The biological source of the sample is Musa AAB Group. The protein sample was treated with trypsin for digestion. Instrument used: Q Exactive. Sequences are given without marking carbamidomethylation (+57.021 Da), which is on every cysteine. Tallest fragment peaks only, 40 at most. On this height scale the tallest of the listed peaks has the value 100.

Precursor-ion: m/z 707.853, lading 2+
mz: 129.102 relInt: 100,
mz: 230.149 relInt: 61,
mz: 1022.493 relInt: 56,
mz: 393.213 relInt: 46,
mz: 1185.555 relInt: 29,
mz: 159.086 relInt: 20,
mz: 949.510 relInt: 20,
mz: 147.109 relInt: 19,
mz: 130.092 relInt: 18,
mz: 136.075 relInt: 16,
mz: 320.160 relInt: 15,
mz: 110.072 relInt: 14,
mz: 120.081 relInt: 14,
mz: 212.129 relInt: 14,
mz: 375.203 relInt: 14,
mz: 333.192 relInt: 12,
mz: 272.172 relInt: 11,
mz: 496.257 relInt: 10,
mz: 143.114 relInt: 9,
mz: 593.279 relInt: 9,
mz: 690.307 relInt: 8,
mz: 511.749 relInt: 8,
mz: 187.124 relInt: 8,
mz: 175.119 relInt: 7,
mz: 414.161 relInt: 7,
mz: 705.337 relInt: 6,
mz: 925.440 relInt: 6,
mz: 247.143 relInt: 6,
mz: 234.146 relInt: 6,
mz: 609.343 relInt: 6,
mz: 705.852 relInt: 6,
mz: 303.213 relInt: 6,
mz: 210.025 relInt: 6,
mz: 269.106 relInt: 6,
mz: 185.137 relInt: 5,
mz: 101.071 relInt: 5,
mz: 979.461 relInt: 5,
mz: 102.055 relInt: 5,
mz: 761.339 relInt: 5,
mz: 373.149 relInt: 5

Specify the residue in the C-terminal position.
K, lysine.

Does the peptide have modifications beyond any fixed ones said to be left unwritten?
Modifications to report: none.

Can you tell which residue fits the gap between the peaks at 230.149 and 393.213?
The observed gap, 163.064, agrees with the residue mass of tyrosine (Y), 163.063.

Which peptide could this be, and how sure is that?
  TKYPNSDIYWK (prob. 99%)

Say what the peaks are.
{"333.192": "y(2)+ +WK", "496.257": "y(3)+ +Y", "609.343": "y(4)+ +I", "925.440": "y(7)+ +NSD", "1022.493": "y(8)+ +P", "511.749": "y(8)++", "1185.555": "y(9)+ +Y", "593.279": "y(9)++", "230.149": "b(2)+ +TK", "393.213": "b(3)+ +Y", "129.102": "y(1)-H2O+", "375.203": "b(3)-H2O+", "414.161": "PNSD internal", "690.307": "PNSDIY internal", "136.075": "Imm-Y"}

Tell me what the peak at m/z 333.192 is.
m/z: 333.192 | Ion: y(2)+ | Description: the last 2 residues (WK), charge 1+

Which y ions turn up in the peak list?
y2, y3, y4, y7, y8 and y9.

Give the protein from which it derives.
Sucrose synthase (GSMUA_204730.1, A0A804I7E6, Musa acuminata), residues 443 to 453 (shared; other genes: 9).